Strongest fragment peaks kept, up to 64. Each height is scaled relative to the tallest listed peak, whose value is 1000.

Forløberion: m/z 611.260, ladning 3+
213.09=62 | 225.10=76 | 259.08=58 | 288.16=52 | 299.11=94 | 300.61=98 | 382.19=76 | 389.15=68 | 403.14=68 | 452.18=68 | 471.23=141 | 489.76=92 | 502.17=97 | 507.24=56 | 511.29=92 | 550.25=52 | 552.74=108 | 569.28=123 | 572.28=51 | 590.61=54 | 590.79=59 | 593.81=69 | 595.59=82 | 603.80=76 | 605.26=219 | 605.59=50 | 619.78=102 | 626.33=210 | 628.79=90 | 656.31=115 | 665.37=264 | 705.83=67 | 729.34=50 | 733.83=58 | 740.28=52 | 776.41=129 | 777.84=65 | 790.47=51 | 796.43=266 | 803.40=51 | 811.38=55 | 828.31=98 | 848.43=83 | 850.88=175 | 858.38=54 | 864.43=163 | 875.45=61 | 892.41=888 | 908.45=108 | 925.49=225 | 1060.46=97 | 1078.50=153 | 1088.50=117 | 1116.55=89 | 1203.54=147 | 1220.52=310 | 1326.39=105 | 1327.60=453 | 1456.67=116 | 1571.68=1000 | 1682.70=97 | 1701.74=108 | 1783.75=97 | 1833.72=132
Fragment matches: 403.14 [internal EADS], 511.29 [y5], 605.26 [precursor-H2O+++], 605.59 [precursor-NH3+++], 619.78 [y12-H2O++], 626.33 [y6], 628.79 [y12++], 777.84 [y15-NH3++], 796.43 [y8], 850.88 [y16++], 908.45 [y9-NH3], 925.49 [y9], 1327.60 [y13], 1456.67 [y14], 1571.68 [y15], 1682.70 [y16-H2O]
Proposed peptide: MEDEADSEEGLDLKGGH
Confidence in the match: 0.99
Molecular formula: C73H114N20O33S
Calculated monoisotopic mass: 1830.7578 Da
Bond coverage: 9 of 16
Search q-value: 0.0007
Order not fixed by the main ion series: D6-E8, G10-L11, L13-H17

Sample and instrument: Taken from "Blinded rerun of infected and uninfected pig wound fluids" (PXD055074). Sample organism: Sus scrofa domesticus. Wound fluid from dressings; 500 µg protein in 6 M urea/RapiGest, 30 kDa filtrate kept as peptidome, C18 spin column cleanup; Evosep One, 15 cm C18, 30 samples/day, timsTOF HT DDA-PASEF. The sample: material: wound fluid from dressing; time: 24 hours post infection (day 1); extract: endogenous peptides (30 kDa filtrate). Enzyme: trypsin. The instrument used was timsTOF HT.